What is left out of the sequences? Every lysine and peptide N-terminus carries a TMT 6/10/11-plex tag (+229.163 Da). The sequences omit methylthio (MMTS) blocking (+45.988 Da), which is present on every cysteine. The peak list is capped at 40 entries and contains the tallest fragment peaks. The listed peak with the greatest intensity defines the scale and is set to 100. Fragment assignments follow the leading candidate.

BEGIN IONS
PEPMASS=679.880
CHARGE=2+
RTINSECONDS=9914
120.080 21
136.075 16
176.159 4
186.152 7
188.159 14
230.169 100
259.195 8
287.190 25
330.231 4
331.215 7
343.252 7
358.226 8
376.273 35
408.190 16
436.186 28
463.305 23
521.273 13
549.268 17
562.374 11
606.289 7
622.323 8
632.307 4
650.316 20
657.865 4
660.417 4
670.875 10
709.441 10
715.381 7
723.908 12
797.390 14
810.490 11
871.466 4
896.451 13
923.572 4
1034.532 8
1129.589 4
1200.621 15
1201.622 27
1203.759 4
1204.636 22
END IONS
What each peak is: 120.080 imm(F); 230.169 whole tag; 259.195 a1; 287.190 b1; 376.273 y1; 408.190 a2; 436.186 b2; 463.305 y2; 521.273 a3; 549.268 b3; 562.374 y3; 622.323 a4; 632.307 b4-H2O; 650.316 b4; 670.875 parent-H2O++; 709.441 y4; 797.390 b5; 810.490 y5; 896.451 b6; 923.572 y6
Candidate: GCLTFVSK [99%]
Chemical formula: C55[13C]8H105N11[15N]2O15S2
Monoisotopic mass: 1357.7504 Da
Bond coverage: 7 of 7
Precursor neutral mass: 1357.745 Da
Order taken from the database: none

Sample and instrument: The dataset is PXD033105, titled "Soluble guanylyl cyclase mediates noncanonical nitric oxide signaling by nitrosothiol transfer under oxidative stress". Species in the dataset: Mus musculus and Rattus norvegicus. Digestion of the proteins employed trypsin. Mass spectrometer: Q Exactive HF.